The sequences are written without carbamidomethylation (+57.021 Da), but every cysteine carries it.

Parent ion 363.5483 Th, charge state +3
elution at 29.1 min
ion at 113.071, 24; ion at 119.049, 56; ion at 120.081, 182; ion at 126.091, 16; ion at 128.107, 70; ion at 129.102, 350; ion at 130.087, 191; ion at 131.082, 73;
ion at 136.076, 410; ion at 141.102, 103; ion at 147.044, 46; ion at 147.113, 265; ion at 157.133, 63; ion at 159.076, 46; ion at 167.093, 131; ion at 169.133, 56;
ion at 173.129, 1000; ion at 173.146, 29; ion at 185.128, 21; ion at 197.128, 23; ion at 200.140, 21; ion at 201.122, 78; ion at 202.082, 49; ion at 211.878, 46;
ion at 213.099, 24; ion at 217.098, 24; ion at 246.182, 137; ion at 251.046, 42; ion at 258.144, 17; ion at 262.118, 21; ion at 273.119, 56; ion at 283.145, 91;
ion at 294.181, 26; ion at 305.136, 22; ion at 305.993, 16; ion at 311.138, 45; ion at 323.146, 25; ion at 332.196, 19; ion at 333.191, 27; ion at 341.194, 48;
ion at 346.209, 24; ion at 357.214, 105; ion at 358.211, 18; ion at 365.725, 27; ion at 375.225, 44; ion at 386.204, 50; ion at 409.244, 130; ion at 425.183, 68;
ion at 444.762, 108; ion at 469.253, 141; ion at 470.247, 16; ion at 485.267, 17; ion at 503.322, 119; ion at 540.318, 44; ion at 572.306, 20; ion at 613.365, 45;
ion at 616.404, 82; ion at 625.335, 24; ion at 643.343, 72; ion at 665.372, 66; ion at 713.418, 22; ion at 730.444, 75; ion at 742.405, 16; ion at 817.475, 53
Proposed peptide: SLASNLKEVK
Confidence: 0.99
Theoretical neutral mass: 1087.6237 Da; Error: -0.6 ppm; Explained intensity: 59%; From protein: NAD(P)-binding oxidoreductase (CD630_28550, Q183U0); Residues: 98-107; Order taken from the database: S1-L2
Peak labels: 129.102 y1-H2O+; 130.087 y1-NH3+; 131.082 internal AS-CO; 147.113 y1+; 157.133 internal LA-CO; 159.076 internal AS; 173.129 a2+; 185.128 internal LA; 201.122 b2+; 202.082 internal SN; 246.182 y2+; 258.144 internal KE; 273.119 internal ASN; 357.214 y3-H2O+; 365.725 y6++; 375.225 y3+; 386.204 internal LASN; 409.244 y7++; 444.762 y8++; 503.322 y4+; 616.404 y5+; 713.418 y6-NH3+; 730.444 y6+; 817.475 y7+

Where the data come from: Organism of origin: Clostridioides difficile 630. Experimental condition: strain: 630; material: spores; extract: total spore proteins, urea 8 M. The peptides result from digestion with trypsin. Which instrument and fragmentation? Q Exactive HF and HCD.